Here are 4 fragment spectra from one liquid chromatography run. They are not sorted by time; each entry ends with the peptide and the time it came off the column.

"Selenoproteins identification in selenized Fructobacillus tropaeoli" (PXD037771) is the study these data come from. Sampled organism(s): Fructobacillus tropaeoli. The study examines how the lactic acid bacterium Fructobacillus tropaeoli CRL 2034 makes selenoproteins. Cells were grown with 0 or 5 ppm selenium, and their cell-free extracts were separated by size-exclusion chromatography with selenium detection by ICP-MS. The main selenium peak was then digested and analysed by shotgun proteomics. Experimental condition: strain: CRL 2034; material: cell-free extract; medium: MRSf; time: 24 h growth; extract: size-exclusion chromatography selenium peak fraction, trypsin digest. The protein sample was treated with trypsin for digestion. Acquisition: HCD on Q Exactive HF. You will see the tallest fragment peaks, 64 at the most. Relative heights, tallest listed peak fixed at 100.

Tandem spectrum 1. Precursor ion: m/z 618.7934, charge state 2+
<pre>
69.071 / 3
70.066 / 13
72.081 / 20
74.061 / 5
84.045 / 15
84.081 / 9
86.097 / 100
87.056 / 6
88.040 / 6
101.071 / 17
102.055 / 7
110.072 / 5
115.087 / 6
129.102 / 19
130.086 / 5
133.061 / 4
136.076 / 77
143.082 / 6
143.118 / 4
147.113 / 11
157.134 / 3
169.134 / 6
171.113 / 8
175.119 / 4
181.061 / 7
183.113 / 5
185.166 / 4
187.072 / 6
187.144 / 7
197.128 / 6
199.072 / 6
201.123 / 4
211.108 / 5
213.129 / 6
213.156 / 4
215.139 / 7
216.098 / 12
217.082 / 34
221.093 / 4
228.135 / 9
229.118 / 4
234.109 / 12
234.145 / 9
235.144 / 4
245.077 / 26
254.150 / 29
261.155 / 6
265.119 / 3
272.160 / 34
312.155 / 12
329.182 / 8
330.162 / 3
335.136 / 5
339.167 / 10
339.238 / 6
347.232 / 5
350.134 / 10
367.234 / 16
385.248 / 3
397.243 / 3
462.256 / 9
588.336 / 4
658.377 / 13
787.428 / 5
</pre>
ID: DEYGNPVDISK
Est. probability: 99%
Peak assignments: 147.11 (y1 +K), 234.15 (y2 +S), 347.23 (y3 +I), 462.26 (y4 +D), 658.38 (y6 +PV), 245.08 (b2 +DE), 129.10 (y1-H2O), 130.09 (y1-NH3), 272.16 (y5-H2O²⁺), 88.04 (a1), 217.08 (a2), 169.13 (int. PV-CO), 183.11 (int. IS-H2O), 197.13 (int. PV), 201.12 (int. IS), 221.09 (int. YG), 229.12 (int. DI), 312.16 (int. PVD), 335.14 (int. YGN), 350.13 (int. EYG), 70.07 (immonium P), 72.08 (immonium V), 84.05 (immonium E-H2O), 84.08 (immonium K-NH3), 86.10 (immonium L/I), 87.06 (immonium N), 102.06 (immonium E), 136.08 (immonium Y)
Retention time: 38.2 min

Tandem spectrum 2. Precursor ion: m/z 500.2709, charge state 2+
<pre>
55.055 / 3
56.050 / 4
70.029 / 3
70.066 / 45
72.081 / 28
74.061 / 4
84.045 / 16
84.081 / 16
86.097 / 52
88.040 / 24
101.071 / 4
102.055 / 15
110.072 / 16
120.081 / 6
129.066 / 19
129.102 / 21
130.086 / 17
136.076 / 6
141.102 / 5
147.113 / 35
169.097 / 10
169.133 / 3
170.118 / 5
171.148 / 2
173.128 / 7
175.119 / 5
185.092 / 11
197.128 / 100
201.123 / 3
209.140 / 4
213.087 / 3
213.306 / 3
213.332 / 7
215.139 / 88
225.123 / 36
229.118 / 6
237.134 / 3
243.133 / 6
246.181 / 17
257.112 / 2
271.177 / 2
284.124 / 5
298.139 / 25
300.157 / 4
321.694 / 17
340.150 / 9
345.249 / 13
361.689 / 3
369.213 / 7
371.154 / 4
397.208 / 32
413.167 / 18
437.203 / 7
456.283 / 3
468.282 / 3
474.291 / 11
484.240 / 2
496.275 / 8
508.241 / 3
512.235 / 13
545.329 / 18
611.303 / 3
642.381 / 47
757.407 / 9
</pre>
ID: EIDPAEVVK
Est. probability: 99%
Peak assignments: 147.11 (y1 +K), 246.18 (y2 +V), 345.25 (y3 +V), 474.29 (y4 +E), 545.33 (y5 +A), 642.38 (y6 +P), 321.69 (y6²⁺), 757.41 (y7 +D), 243.13 (b2 +EI), 129.10 (y1-H2O), 130.09 (y1-NH3), 456.28 (y4-H2O), 225.12 (b2-H2O), 340.15 (b3-H2O), 437.20 (b4-H2O), 508.24 (b5-H2O), 102.06 (a1), 215.14 (a2), 141.10 (int. PA-CO), 169.10 (int. PA), 185.09 (int. DP-CO), 201.12 (int. ID-CO), 213.09 (int. DP), 229.12 (int. ID), 284.12 (int. DPA), 298.14 (int. PAE), 300.16 (int. AEV), 397.21 (int. IDPA), 413.17 (int. DPAE), 496.28 (int. PAEVV), 70.07 (immonium P), 72.08 (immonium V), 84.05 (immonium E-H2O), 84.08 (immonium K-NH3), 86.10 (immonium L/I), 88.04 (immonium D)
Retention time: 39.6 min

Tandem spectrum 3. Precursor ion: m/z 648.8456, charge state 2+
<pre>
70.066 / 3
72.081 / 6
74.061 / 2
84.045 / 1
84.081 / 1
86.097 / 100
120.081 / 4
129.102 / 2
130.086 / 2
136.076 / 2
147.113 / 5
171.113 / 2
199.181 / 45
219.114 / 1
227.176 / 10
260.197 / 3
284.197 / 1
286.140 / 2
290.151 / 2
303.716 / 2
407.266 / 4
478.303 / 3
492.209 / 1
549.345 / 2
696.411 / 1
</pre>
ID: LLGDSDFAAFLK
Est. probability: 99%
Peak assignments: 147.11 (y1 +K), 260.20 (y2 +L), 407.27 (y3 +F), 478.30 (y4 +A), 549.35 (y5 +A), 696.41 (y6 +F), 227.18 (b2 +LL), 284.20 (b3 +G), 129.10 (y1-H2O), 130.09 (y1-NH3), 199.18 (a2), 171.11 (int. LG), 219.11 (int. FA), 286.14 (int. LGD), 290.15 (int. FAA), 84.08 (immonium K-NH3), 86.10 (immonium L/I), 120.08 (immonium F)
Retention time: 65.0 min

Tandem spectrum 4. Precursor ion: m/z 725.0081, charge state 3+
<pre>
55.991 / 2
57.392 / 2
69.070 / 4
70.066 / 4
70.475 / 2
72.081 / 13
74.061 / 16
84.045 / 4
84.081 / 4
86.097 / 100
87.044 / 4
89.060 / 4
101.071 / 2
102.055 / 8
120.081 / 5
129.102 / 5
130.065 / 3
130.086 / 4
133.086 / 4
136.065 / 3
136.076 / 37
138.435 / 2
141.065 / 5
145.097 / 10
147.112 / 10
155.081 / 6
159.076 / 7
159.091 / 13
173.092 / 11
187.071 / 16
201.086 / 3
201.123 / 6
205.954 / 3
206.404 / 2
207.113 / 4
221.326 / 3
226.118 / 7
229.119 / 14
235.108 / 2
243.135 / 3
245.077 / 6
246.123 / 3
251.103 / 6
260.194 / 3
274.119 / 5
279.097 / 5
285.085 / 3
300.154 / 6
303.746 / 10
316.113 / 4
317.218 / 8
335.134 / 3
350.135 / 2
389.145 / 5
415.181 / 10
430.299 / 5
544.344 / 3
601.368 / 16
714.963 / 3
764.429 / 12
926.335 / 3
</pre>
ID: ADIDYSWDEAATAYGNLGIK
Est. probability: 99%
Peak assignments: 147.11 (y1 +K), 74.06 (y1²⁺), 260.19 (y2 +I), 317.22 (y3 +G), 430.30 (y4 +L), 544.34 (y5 +N), 601.37 (y6 +G), 764.43 (y7 +Y), 187.07 (b2 +AD), 300.15 (b3 +I), 415.18 (b4 +D), 129.10 (y1-H2O), 130.09 (y1-NH3), 159.08 (a2), 145.10 (int. AT-CO), 155.08 (int. AT-H2O), 173.09 (int. AT), 201.09 (int. EA), 201.12 (int. DI-CO), 207.11 (int. AY-CO), 229.12 (int. DI), 235.11 (int. AY), 245.08 (int. DE), 246.12 (int. SW-CO), 251.10 (int. YS), 274.12 (int. SW), 279.10 (int. DY), 316.11 (int. DEA), 335.13 (int. YGN), 389.15 (int. SWD), 84.05 (immonium E-H2O), 84.08 (immonium K-NH3), 86.10 (immonium L/I), 102.06 (immonium E), 136.08 (immonium Y), 159.09 (immonium W)
Retention time: 97.5 min